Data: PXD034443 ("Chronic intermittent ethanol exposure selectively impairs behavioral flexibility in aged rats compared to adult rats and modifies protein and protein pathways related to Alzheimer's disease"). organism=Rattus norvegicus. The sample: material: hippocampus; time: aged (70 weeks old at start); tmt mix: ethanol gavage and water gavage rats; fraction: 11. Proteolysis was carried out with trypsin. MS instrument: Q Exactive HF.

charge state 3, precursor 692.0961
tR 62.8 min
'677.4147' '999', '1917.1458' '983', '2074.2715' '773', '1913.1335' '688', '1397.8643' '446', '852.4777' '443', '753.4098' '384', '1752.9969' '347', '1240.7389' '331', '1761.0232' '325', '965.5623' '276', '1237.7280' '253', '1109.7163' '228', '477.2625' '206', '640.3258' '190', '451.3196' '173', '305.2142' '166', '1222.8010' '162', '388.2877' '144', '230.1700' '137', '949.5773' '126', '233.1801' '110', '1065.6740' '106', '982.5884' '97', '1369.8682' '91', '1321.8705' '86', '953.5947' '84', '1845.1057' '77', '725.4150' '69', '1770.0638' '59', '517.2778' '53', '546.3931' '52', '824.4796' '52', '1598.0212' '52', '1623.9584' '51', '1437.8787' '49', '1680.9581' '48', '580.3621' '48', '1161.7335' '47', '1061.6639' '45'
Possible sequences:
* (tmtpro)-GDYLVLK(tmtpro)PEK(tmtpro) (0.99)
Mods: a TMTpro tag on the N-terminus, a TMTpro tag on K7 and a TMTpro tag on K10
Formula: C78[13C]21H163N15[15N]6O25
Share of listed intensity explained: 55%
Bond coverage: 8 of 9
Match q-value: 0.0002
Neutral mass: 2073.266 Da
What each peak is:
677.41,y3
2074.27,precursor
1397.86,b7
852.48,b5
753.41,b4
965.56,b6
1109.72,y4
477.26,b2
640.33,b3
451.32,y1
305.21,cleaved tag
1222.80,y5
1369.87,a7
1321.87,y6
725.42,a4
546.39,int(LK(tmtpro))
824.48,a5
1598.02,y8
1623.96,b9
580.36,y2